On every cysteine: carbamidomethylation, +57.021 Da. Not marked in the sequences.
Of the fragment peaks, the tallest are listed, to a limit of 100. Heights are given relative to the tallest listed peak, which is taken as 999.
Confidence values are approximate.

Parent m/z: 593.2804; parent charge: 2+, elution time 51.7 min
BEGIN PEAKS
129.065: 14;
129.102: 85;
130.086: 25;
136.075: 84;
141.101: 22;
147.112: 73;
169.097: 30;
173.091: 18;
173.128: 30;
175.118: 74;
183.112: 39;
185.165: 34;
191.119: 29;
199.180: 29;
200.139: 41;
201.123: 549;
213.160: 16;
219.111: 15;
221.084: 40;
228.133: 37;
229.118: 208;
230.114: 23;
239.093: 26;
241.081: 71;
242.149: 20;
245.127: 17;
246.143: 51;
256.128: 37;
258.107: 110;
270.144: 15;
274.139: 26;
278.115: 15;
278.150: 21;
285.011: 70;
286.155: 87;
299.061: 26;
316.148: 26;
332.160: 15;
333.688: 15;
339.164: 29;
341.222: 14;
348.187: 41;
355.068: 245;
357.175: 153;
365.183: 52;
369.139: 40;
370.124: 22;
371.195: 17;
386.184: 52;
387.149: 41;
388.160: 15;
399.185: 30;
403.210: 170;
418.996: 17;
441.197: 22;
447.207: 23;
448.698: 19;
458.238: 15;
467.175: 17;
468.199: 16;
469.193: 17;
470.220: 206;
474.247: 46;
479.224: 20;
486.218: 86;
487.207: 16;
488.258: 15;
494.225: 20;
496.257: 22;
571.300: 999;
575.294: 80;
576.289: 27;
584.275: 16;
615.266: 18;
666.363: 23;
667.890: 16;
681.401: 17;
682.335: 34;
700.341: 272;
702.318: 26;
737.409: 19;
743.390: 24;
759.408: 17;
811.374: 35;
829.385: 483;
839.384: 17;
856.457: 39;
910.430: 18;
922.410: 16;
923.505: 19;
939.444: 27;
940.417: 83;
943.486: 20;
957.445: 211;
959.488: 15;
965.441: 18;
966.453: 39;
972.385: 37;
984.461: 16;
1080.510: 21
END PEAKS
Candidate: DLQEEPAPMR
Probability correct: 0.99
Other contenders: none in contention
Elemental formula: C49H80N14O18S; Monoisotopic mass: 1184.5496 Da; Mass error: -2.8 ppm; Share of listed intensity explained: 65%; Cleavages seen: 7 of 9; Protein: Leucine-rich PPR motif-containing protein, mitochondrial (Lrpprc, G3GV47); Precursor neutral mass: 1184.546 Da; Order taken from the database: D1-L2, P8-M9
Annotation:
y1 +R 175.118
y3 +PM 403.210
y4 +A 474.247
y5 +P 571.300
y5(2+) 286.155
y6 +E 700.341
y7 +E 829.385
y8 +Q 957.445
y8(2+) 479.224
b2 +DL 229.118
b3 +Q 357.175
b4 +E 486.218
b5 +E 615.266
y3-NH3 386.184
y6-H2O 682.335
y7-H2O 811.374
y8-NH3 940.417
y8-H2O(2+) 470.220
b3-H2O 339.164
b4-NH3 469.193
a2 201.123
precursor-H2O(2+) 584.275
int(PA-CO) 141.101
int(PA) 169.097
int(QE-CO) 230.114
int(LQ) 242.149
int(QE) 258.107
int(QEE-H2O) 369.139
int(LQE) 371.195
int(QEE) 387.149

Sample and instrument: Sampled organism(s): Cricetulus griseus. The study asks how lowering culture temperature changes the proteome of a monoclonal antibody-producing CHO-K1 cell line. Shake-flask cultures were grown at 37 °C, and after 48 h some flasks were shifted to 31 °C while the others stayed at 37 °C. Cells were sampled for label-free LC-MS/MS proteomics. Recorded for this sample: strain: CHO-K1 (monoclonal antibody producing); material: cells; medium: SFM-II; treatment: temperature shift to 31 °C. The sample was digested using trypsin. Which instrument and fragmentation? Orbitrap Eclipse and HCD.